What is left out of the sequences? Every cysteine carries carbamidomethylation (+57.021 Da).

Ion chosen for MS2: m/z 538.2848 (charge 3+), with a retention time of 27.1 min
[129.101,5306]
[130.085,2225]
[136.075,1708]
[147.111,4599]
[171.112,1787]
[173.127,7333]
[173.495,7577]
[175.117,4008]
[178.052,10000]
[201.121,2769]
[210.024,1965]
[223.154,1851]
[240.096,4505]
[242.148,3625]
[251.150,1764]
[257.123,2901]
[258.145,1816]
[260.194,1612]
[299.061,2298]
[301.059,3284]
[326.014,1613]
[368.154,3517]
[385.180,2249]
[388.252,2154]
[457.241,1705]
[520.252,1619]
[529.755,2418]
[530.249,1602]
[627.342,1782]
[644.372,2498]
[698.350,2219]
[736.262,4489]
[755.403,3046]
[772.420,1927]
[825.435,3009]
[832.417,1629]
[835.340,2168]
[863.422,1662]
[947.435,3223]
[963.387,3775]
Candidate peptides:
- SLQQQQQQQQLQK, very strong
Calculated monoisotopic mass: 1611.8329 Da
Precursor error: -0.2 ppm
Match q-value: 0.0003
From protein: Misshapen-like kinase 1 (Mink1, Q9JM52)
Location: 478-490
Neutral mass: 1611.833 Da
Order taken from the database: S1-L2, L11-Q12
Ions assigned:
[129.101,5306] y1-H2O
[130.085,2225] y1-NH3
[136.075,1708] ?
[147.111,4599] y1
[171.112,1787] ?
[173.127,7333] a2
[173.495,7577] ?
[175.117,4008] ?
[178.052,10000] ?
[201.121,2769] b2
[210.024,1965] ?
[223.154,1851] ?
[240.096,4505] ?
[242.148,3625] ?
[251.150,1764] ?
[257.123,2901] ?
[258.145,1816] y2-NH3
[260.194,1612] ?
[299.061,2298] ?
[301.059,3284] ?
[326.014,1613] ?
[368.154,3517] ?
[385.180,2249] internal QQQ
[388.252,2154] y3
[457.241,1705] b4
[520.252,1619] ?
[529.755,2418] ?
[530.249,1602] ?
[627.342,1782] y5-NH3
[644.372,2498] y5
[698.350,2219] y11-NH3++
[736.262,4489] ?
[755.403,3046] y6-NH3
[772.420,1927] y6
[825.435,3009] ?
[832.417,1629] ?
[835.340,2168] ?
[863.422,1662] ?
[947.435,3223] ?
[963.387,3775] ?

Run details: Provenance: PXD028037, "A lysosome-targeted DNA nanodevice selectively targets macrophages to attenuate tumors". The sample derives from Mus musculus. The study asks why tumor-associated macrophages cross-present antigens poorly, linking this to hyperactive lysosomal cysteine protease activity, and tests a lysosome-targeted DNA nanodevice (E64-DNA) that inhibits these proteases in mouse tumor models. Proteomics compared whole-cell lysates of M1 and M2 bone marrow-derived macrophages and sorted M1-like and M2-like tumor-associated macrophages. The digest was prepared with trypsin. The mass spectrometer used was Orbitrap Fusion Lumos, with HCD as the fragmentation method.